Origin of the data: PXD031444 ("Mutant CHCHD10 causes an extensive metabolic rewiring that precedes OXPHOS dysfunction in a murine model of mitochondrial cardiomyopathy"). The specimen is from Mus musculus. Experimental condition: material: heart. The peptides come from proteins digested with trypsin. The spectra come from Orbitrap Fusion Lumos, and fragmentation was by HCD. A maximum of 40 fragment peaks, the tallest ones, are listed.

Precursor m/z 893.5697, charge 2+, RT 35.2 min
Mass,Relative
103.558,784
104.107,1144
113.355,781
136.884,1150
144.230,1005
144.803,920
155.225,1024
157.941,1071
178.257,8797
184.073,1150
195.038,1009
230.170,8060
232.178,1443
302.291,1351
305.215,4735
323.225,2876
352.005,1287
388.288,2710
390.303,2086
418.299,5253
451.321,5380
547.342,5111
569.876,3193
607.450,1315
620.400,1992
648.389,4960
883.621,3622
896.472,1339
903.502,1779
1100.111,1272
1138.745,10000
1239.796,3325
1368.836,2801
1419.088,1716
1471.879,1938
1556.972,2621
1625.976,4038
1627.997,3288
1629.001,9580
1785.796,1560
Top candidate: [TMTpro]-LETPSAK[TMTpro]K[TMTpro] 0.98
Mods: a TMTpro tag on the N-terminus, a TMTpro tag on K7 and a TMTpro tag on K8; Molecular formula: C62[13C]21H143N13[15N]6O22; Calculated mass: 1785.1182 Da; Share of listed intensity explained: 44%; Source protein: Long-chain specific acyl-CoA dehydrogenase, mitochondrial (Acadl, P51174); Order not fixed by the main ion series: P4-A6
Ion assignments:
ion	m/z
y5	1138.745
y1	451.321
b1	418.299
b2	547.342
b3	648.389
whole tag	305.215
y2	883.621
y6	1239.796
y5²⁺	569.876
y7	1368.836
a1	390.303
y6²⁺	620.400